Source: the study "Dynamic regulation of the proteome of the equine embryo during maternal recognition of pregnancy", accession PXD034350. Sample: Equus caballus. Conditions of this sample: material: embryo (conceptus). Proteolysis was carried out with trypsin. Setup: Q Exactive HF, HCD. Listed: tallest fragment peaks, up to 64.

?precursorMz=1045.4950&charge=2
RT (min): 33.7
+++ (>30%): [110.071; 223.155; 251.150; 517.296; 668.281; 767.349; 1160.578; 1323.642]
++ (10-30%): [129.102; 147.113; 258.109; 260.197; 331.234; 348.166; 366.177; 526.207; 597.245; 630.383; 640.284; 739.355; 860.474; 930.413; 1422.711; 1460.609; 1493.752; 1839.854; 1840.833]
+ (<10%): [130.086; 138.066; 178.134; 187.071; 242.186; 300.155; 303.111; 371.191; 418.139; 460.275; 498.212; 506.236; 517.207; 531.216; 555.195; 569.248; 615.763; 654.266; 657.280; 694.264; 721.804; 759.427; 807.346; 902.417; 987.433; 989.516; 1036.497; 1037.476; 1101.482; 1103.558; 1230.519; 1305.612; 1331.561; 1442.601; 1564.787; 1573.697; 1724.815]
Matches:
1) HIDC[+57.0215]AAVYGNETEIGEALK [99%]
Calculated monoisotopic mass: 2088.9786 Da
Matched intensity: 93%
Order taken from the database: H1-I2
Fragment assignments: 223.155 -> a(2); 251.150 -> b(2); 767.349 -> b(7); 668.281 -> b(6); 1323.642 -> y(12); 517.296 -> y(5); 110.071 -> imm(H); 1160.578 -> y(11); 930.413 -> b(8); 597.245 -> b(5); 630.383 -> y(6); 366.177 -> b(3); 348.166 -> b(3)-H2O; 1839.854 -> y(17); 331.234 -> y(3); 1422.711 -> y(13); 1493.752 -> y(14); 739.355 -> a(7); 260.197 -> y(2); 526.207 -> b(4); 147.113 -> y(1); 1460.609 -> b(13); 860.474 -> y(8); 640.284 -> a(6); 129.102 -> y(1)-H2O; 258.109 -> GEA internal; 569.248 -> a(5); 759.427 -> y(7); 1230.519 -> b(11); 1573.697 -> b(14); 418.139 -> DC[+57.0215]AA internal; 130.086 -> y(1)-NH3; 1724.815 -> y(16); 460.275 -> y(4); 1564.787 -> y(15); 987.433 -> b(9); 1103.558 -> y(10); 989.516 -> y(9); 1036.497 -> precursor-H2O 2+; 721.804 -> b(13)-H2O 2+; 1101.482 -> b(10); 902.417 -> a(8); 615.763 -> b(11) 2+; 371.191 -> IGEA internal; 498.212 -> a(4); 1331.561 -> b(12); 657.280 -> b(12)-H2O 2+; 1442.601 -> b(13)-H2O; 187.071 -> GE internal; 303.111 -> C[+57.0215]AA internal; 242.186 -> y(2)-H2O; 300.155 -> EIG internal; 807.346 -> b(15)-NH3 2+